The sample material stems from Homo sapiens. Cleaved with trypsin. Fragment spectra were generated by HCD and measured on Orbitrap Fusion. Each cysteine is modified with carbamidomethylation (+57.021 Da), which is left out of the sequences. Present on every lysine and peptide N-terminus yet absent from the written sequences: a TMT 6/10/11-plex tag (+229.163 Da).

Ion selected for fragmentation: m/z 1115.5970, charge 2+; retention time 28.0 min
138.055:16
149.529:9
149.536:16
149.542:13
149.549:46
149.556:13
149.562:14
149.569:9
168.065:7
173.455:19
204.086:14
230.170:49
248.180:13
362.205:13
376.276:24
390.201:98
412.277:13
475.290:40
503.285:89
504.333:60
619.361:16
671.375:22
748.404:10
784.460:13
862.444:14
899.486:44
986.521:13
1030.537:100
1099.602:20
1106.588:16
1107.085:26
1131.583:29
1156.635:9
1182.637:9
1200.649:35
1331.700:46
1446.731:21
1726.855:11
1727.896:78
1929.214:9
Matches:
#1 CIPALDSLTPANEDQK, 0.99
Calculated monoisotopic mass: 2229.1717 Da
Precursor error: +3.5 ppm
Cleavages seen: 13 of 15
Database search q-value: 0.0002
Protein match: 60 kDa heat shock protein, mitochondrial (HSPD1, P10809)
Precursor neutral mass: 2229.179 Da
Residues the ladder does not order: P3-A4, P10-A11
Assignments:
1030.537 y7
390.201 b1
503.285 b2
1727.896 y14
504.333 y2
230.170 intact tag
1331.700 y10
899.486 b6
475.290 a2
1200.649 b9
1131.583 y8
1107.085 prec-NH3++
376.276 y1
671.375 b4
1446.731 y11
1099.602 b8
619.361 y3
1106.588 prec-H2O++
862.444 y5
784.460 b5
986.521 b7
362.205 a1
1726.855 b14
748.404 y4
1182.637 b9-H2O